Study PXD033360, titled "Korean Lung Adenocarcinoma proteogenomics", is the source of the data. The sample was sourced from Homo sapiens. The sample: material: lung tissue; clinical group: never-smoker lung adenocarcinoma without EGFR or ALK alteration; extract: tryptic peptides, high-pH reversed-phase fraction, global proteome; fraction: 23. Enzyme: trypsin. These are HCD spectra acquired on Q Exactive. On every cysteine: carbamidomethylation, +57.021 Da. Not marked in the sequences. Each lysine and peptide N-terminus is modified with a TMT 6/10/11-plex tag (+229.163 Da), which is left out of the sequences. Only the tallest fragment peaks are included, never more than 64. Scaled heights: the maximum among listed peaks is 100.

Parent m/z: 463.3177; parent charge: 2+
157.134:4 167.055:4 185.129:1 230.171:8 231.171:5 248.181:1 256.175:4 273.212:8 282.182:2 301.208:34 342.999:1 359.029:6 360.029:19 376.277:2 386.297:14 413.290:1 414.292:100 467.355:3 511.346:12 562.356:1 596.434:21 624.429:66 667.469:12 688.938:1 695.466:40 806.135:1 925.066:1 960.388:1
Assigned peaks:
y2 +LV 231.171
b1 +A 301.208
b2 +L 414.292
b3 +P 511.346
b4 +L 624.429
b5 +A 695.466
a1 273.212
a2 386.297
a4 596.434
a5 667.469
internal-LA-CO 157.134
internal-LA 185.129
internal-PLA 282.182
cleaved tag 230.171
Best hit: ALPLALV
How sure: very likely, 95%
Not ruled out: none
PTMs: only the fixed ones
Chemical formula: C42[13C]4H81N8[15N]O10
Monoisotopic mass: 924.6211 Da
Error: -0.3 ppm
Explained intensity: 87%
Bond coverage: 5 of 6
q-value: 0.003
Measured neutral mass: 924.621 Da
Order taken from the database: L6-V7